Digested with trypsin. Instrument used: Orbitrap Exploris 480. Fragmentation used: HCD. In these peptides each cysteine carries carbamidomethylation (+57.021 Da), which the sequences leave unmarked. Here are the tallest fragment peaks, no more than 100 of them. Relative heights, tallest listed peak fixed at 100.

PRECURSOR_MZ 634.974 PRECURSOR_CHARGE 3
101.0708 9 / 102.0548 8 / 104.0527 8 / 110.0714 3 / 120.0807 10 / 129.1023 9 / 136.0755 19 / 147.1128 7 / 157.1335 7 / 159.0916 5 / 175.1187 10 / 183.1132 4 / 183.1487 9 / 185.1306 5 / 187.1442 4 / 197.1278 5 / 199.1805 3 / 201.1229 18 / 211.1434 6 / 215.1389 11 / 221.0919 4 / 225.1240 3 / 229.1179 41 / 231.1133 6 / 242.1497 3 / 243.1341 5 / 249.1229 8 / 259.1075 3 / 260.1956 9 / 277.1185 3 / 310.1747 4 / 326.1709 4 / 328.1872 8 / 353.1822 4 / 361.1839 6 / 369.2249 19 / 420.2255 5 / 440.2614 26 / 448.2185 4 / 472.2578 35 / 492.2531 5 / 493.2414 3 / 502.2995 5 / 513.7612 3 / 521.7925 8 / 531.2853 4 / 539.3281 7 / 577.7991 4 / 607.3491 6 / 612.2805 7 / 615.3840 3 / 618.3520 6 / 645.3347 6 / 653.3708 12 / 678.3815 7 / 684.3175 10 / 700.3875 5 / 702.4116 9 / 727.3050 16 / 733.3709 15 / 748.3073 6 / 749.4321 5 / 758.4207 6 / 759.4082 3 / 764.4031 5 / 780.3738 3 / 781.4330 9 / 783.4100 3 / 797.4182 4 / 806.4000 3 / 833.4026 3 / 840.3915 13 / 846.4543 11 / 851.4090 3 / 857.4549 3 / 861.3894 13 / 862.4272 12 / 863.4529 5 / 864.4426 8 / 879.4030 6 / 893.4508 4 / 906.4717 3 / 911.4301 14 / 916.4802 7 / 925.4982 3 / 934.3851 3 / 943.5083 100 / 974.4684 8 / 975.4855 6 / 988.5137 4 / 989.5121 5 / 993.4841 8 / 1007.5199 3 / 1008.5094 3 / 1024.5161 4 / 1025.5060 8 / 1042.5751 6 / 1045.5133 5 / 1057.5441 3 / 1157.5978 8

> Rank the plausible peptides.
EVMPHDGILALDNGMYK
Confidence: high, 99%

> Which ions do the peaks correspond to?
- y1, 147.1128
- y2, 310.1747
- y5, 612.2805
- y6, 727.3050
- y7, 840.3915
- y8, 911.4301
- y9, 1024.5161
- b2, 229.1179
- b8, 879.4030
- y1-H2O, 129.1023
- b7-H2O, 748.3073
- b8-H2O, 861.3894
- b9-H2O, 974.4684
- b10-H2O, 1045.5133
- a1, 102.0548
- a2, 201.1229
- a8, 851.4090
- Imm-M, 104.0527
- Imm-H, 110.0714
- Imm-Y, 136.0755
Likely co-fragmented peptide: YGAGVTVTGVTIQNVAPPR [z=3] - y1 175.1187, b2 221.0919, y3 369.2249, y4 440.2614, b5 448.2185, y5 539.3281, y6 653.3708, y7 781.4330, b9 806.4000